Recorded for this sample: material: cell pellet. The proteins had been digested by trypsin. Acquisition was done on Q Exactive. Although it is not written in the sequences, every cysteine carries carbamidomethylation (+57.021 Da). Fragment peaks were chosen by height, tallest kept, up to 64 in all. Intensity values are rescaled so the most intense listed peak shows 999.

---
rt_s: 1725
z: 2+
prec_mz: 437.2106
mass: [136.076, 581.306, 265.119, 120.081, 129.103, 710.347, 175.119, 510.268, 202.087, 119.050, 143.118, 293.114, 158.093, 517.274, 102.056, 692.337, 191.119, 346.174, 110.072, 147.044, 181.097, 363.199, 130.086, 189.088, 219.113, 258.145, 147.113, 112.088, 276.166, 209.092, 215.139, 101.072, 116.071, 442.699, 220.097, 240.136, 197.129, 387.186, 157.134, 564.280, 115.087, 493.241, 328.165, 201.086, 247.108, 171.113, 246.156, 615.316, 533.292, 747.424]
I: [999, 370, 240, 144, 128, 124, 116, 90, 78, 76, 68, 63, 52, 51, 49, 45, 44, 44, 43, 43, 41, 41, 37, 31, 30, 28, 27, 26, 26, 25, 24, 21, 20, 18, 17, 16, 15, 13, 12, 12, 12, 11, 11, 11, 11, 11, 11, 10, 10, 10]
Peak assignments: 175.12 -> y1 +R; 276.17 -> y2 +T; 363.20 -> y3 +S; 510.27 -> y4 +F; 581.31 -> y5 +A; 710.35 -> y6 +E; 293.11 -> b2 +YE; 158.09 -> y1-NH3; 346.17 -> y3-NH3; 493.24 -> y4-NH3; 564.28 -> y5-NH3; 692.34 -> y6-H2O; 265.12 -> a2; 189.09 -> internal ST; 191.12 -> internal AF-CO; 201.09 -> internal EA; 219.11 -> internal AF; 102.06 -> Imm-E; 112.09 -> Imm-R-NH3; 120.08 -> Imm-F; 136.08 -> Imm-Y
Peptide matches:
1) YEAFSTR: 99%
Chemical formula: C39H56N10O13
Monoisotopic mass: 872.4028 Da
Precursor mass error: +4.4 ppm
Matched intensity: 74%
Bonds covered: 6 of 6
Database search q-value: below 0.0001
From protein: Aldose 1-epimerase (mro, A0A0B7GTY7)
Residues: 165-171